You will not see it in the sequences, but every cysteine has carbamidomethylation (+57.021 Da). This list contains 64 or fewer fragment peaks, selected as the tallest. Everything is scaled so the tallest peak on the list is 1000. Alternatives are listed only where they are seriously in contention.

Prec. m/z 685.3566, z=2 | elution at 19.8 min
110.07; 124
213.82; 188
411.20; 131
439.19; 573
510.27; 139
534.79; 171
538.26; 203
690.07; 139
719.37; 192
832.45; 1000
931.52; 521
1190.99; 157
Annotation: imm H = 110.07, a4 = 411.20, b4 = 439.19, a5 = 510.27, y9++ = 534.79, b5 = 538.26, y6 = 719.37, y7 = 832.45, y8 = 931.52
Interpretation: TAEHVIESAERK, probability 0.90
PTMs: none
Formula: C57H96N18O21
Theoretical neutral mass: 1368.6997 Da
Precursor mass error: -0.8 ppm
Explained intensity: 86%
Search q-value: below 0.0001
Order taken from the database: T1-E3, E7-K12

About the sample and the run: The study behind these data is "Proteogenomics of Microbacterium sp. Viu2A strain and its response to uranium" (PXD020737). The specimen is from Microbacterium sp. The sample: strain: Viu2A. The protease here was trypsin. Spectra were acquired on Q Exactive HF.